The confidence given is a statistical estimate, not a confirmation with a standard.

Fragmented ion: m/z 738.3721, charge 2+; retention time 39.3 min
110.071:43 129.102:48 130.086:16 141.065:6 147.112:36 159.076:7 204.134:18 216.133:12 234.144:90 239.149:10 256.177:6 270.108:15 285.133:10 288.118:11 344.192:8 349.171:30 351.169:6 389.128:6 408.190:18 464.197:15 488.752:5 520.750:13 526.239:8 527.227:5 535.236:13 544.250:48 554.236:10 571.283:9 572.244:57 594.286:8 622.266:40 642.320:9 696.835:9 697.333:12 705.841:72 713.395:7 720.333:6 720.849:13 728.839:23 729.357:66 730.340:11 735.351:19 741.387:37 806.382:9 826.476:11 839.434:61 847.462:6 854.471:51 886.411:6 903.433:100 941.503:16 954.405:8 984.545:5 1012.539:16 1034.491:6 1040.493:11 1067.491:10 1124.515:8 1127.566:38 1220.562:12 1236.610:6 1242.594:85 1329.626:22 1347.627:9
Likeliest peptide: VRGEEAVISADDSK
Estimated probability: 99%
Mods: none | Chemical formula: C60H102N18O25 | Monoisotopic mass: 1474.7264 Da | Precursor error: +2.2 ppm | Explained intensity: 52% | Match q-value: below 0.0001 | Species: Bacteroides intestinalis | Measured neutral mass: 1474.730 Da | Order not shown by the fragments: V1-R2, G3-E4
Identified fragments: 147.112: y_1, 234.144: y_2, 349.171: y_3, 464.197: y_4, 535.236: y_5, 622.266: y_6, 735.351: y_7, 1034.491: y_10, 1220.562: y_12, 256.177: b_2, 571.283: b_5, 642.320: b_6, 741.387: b_7, 854.471: b_8, 941.503: b_9, 1012.539: b_10, 1127.566: b_11, 1242.594: b_12, 1329.626: b_13, 129.102: y_1-H2O, 130.086: y_1-NH3, 216.133: y_2-H2O, 239.149: b_2-NH3, 713.395: a_7, 826.476: a_8, 984.545: a_10, 729.357: precursor-H2O 2+, 389.128: int(SADD)
Likely co-fragmented peptide: GTEFHPGNNIGM[Oxidation]GK/2 at m/z 737.84, with 159.076: b_2, 204.134: y_2, 288.118: b_3, 351.169: y_3, 408.190: y_4, 572.244: b_5, 806.382: y_8, 903.433: y_9, 954.405: b_9, 1040.493: y_10, 1067.491: b_10, 1124.515: b_11

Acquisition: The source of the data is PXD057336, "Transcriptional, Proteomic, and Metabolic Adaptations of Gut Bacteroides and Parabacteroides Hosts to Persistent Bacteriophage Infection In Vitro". Proteolysis was carried out with trypsin. Instrument: Orbitrap Exploris 480; fragmentation: HCD.